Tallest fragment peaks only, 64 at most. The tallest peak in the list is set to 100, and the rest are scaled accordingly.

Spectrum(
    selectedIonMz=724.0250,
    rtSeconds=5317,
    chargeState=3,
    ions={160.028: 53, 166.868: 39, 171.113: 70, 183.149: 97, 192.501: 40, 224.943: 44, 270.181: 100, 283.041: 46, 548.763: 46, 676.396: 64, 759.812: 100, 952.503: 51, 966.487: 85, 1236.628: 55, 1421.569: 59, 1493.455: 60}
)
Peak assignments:
  1421.569 y11
  759.812 y12^2
  171.113 b2
  270.181 b3
Possible sequences:
#1 GLVILGVPC(+57.02)NQFGHQENC(+57.02)K 60%

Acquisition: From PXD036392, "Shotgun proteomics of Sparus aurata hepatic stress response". The analysed material came from Sparus aurata. Peptides were produced with trypsin as the protease. The data come from Q Exactive.